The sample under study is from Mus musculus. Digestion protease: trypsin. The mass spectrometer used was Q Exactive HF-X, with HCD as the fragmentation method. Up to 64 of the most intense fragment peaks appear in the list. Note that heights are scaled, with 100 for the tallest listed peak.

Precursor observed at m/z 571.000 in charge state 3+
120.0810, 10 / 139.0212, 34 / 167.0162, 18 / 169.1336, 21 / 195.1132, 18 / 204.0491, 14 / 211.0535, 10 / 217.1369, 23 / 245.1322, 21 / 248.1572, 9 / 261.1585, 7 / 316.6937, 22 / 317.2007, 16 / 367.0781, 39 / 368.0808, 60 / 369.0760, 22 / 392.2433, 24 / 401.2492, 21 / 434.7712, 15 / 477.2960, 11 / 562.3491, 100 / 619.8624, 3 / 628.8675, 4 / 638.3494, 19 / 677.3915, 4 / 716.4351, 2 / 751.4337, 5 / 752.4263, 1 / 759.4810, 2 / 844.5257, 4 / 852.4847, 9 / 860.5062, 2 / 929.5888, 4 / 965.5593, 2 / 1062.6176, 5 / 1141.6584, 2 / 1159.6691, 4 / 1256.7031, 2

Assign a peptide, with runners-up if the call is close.
LMLPPPPLTISGVFTK
ID confidence: 99%
Lower-ranked matches: none

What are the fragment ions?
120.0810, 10 imm(F) / 139.0212, 34 none / 167.0162, 18 none / 169.1336, 21 none / 195.1132, 18 none / 204.0491, 14 none / 211.0535, 10 none / 217.1369, 23 a2+ / 245.1322, 21 b2+ / 248.1572, 9 y2+ / 261.1585, 7 none / 316.6937, 22 none / 317.2007, 16 none / 367.0781, 39 none / 368.0808, 60 none / 369.0760, 22 none / 392.2433, 24 none / 401.2492, 21 none / 434.7712, 15 none / 477.2960, 11 none / 562.3491, 100 none / 619.8624, 3 y12-H2O++ / 628.8675, 4 y12++ / 638.3494, 19 y6+ / 677.3915, 4 y13++ / 716.4351, 2 none / 751.4337, 5 y7+ / 752.4263, 1 none / 759.4810, 2 none / 844.5257, 4 none / 852.4847, 9 y8+ / 860.5062, 2 none / 929.5888, 4 none / 965.5593, 2 y9+ / 1062.6176, 5 y10+ / 1141.6584, 2 y11-H2O+ / 1159.6691, 4 y11+ / 1256.7031, 2 y12+

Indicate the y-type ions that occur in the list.
y2, y6, y7, y8, y9, y10, y11, y12 and y13.

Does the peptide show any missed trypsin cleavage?
None were missed.